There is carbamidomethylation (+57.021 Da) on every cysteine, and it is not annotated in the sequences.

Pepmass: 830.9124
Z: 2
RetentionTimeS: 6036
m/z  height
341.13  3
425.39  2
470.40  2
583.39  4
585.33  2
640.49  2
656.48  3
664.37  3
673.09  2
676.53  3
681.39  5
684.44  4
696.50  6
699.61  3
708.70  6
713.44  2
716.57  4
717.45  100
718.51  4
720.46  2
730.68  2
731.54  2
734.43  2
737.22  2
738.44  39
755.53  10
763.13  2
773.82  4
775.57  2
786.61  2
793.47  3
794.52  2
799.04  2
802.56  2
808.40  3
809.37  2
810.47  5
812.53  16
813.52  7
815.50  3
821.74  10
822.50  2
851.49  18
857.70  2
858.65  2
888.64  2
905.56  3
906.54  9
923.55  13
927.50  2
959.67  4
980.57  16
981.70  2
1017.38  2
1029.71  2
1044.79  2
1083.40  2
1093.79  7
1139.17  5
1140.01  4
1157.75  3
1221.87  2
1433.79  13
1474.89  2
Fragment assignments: [(425.39, "y3"), (664.37, "b6-NH3"), (681.39, "b6"), (717.45, "y12²⁺"), (738.44, "y6"), (793.47, "b7-NH3"), (794.52, "b7-NH3 iso1"), (810.47, "b7"), (821.74, "p-H2O²⁺"), (851.49, "y7"), (905.56, "b8-H2O"), (906.54, "b8-NH3"), (923.55, "b8"), (980.57, "y8"), (981.70, "y8 iso1"), (1433.79, "y12")]
Likeliest peptide: NLPDQLELPTDYSR
Estimated probability: 99%
Modified residues: none
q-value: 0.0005
Protein: Dimodular nonribosomal peptide synthase (dhbF, P45745)
Organism: Bacillus subtilis
Measured neutral mass: 1659.810 Da
Stretches of unproven order: N1-L2, P3-L6, P9-D11, Y12-R14

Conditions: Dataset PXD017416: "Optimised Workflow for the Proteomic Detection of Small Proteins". Sample organism: Bacillus subtilis subsp. subtilis str. 168. Conditions of this sample: strain: 168 trp+; material: cells; extract: trypsin digest; method: LTQ Orbitrap Elite, CID. Digestion enzyme: trypsin. Ions fragmented via CID. Fragment masses are of low resolution, good to about 0.5 m/z.